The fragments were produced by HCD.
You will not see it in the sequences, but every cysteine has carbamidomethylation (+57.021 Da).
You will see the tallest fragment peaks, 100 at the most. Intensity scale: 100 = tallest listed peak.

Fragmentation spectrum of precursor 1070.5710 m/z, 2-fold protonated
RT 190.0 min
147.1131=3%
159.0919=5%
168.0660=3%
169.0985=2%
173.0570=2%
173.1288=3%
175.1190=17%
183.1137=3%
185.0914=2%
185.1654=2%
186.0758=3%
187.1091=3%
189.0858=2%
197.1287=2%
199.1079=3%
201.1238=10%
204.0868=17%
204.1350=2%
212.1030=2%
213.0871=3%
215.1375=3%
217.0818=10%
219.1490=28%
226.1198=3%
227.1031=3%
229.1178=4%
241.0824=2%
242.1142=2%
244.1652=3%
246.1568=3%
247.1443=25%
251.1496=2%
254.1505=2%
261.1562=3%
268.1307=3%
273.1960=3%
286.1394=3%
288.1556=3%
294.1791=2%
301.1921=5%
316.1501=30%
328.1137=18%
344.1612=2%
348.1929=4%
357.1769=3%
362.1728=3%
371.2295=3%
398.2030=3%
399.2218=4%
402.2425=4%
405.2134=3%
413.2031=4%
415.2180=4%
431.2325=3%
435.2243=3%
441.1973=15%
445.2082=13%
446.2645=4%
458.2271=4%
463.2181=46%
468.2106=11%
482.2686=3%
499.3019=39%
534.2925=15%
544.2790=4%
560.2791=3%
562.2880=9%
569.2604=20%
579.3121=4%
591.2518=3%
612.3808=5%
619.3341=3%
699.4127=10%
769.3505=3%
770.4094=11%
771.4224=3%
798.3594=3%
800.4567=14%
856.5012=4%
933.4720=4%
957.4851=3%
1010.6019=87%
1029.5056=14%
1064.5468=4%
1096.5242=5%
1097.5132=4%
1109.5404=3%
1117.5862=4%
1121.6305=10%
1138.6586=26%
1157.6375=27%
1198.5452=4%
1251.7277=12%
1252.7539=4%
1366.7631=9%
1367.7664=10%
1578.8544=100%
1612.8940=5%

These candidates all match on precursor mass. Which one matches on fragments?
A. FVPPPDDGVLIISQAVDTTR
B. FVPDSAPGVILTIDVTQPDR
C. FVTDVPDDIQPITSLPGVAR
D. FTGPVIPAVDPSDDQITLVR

FVTDVPDDIQPITSLPGVAR, candidate C. The b and y ions that match come to 2 for A, 4 for B, 16 for C and 1 for D.

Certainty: firm
Peak annotations: 175.1190 y1 | 246.1568 y2 | 402.2425 y4 | 499.3019 y5 | 612.3808 y6 | 699.4127 y7 | 800.4567 y8 | 1010.6019 y10 | 1138.6586 y11 | 1251.7277 y12 | 1366.7631 y13 | 1578.8544 y15 | 247.1443 b2 | 348.1929 b3 | 463.2181 b4 | 562.2880 b5 | 482.2686 y5-17 | 1121.6305 y11-17 | 445.2082 b4-18 | 544.2790 b5-18 | 219.1490 a2 | 435.2243 a4 | 534.2925 a5 | 173.1288 VT-28 internal | 183.1137 VT-18 internal | 185.0914 PD-28 internal | 189.0858 TS internal | 197.1287 VP internal | 201.1238 VT internal | 213.0871 PD internal | 215.1375 IT internal | 217.0818 TD internal | 226.1198 QP internal | 229.1178 DI internal | 254.1505 PGV internal | 316.1501 VTD internal | 328.1137 PDD internal | 357.1769 DIQ internal | 399.2218 PITS internal | 413.2031 TDVP internal | 415.2180 VTDV internal | 441.1973 PDDI internal | 569.2604 PDDIQ internal | 1367.7664 y13 M+1